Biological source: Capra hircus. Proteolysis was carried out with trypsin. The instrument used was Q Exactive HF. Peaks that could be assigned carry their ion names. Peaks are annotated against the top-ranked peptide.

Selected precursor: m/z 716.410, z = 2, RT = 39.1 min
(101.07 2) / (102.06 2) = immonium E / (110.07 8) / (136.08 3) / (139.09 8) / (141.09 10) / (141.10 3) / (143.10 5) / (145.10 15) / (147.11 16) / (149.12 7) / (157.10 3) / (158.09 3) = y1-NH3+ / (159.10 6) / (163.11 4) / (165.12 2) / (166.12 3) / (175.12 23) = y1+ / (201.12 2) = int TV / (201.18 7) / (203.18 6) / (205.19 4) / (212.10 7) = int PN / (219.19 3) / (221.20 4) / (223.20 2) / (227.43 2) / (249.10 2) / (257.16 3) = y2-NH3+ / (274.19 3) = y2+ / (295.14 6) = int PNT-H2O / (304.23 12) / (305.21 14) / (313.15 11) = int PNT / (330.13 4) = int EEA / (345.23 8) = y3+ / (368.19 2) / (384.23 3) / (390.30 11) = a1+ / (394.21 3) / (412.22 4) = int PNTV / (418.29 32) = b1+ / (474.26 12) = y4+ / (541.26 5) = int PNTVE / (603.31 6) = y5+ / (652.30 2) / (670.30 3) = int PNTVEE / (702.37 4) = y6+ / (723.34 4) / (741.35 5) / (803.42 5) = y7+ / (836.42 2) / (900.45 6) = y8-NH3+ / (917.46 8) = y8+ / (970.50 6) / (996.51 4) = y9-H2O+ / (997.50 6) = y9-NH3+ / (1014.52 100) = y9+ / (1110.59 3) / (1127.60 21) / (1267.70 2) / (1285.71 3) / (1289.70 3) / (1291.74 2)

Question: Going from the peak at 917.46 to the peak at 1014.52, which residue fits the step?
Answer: Between the peaks lies a gap of 97.06, matching proline (P), for which the residue mass is 97.05.

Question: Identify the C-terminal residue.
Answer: Residue: arginine (R).

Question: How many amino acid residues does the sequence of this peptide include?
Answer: The peptide has 10 residues.

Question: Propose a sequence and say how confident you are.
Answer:
1) (itraq8)-IPNTVEEAVR (firm)

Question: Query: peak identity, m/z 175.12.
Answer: Peak at m/z 175.12, assigned y1+: the last residue (R), charge 1+.

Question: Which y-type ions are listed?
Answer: y1, y2, y3, y4, y5, y6, y7, y8 and y9.

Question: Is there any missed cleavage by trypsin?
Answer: Missed sites: 0.